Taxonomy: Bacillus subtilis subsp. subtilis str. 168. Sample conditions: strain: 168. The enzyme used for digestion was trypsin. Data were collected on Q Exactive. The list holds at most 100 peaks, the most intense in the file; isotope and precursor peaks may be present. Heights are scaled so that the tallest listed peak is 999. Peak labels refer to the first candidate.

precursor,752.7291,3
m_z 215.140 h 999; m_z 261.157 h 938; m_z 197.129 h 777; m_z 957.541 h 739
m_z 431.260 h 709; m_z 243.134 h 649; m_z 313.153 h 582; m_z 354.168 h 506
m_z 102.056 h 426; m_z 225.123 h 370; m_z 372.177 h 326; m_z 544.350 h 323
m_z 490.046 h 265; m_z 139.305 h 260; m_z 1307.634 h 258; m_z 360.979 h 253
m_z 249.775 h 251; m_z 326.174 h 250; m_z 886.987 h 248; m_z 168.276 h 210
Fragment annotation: 261.16 = y2 +NK, 431.26 = y4 +GI, 544.35 = y5 +L, 957.54 = y9, 243.13 = b2 +EL, 372.18 = b3 +E, 225.12 = b2-H2O, 354.17 = b3-H2O, 102.06 = a1, 215.14 = a2, 313.15 = int. PTN
ID: ELEITNSSPTNIEVNALGINK
Estimated confidence: 0.90
Share of listed intensity explained: 70%
Source protein: 5-amino-6-(5-phospho-D-ribitylamino)uracil phosphatase YcsE (ycsE, P42962)
Residues: 157-177
Neutral mass: 2255.165 Da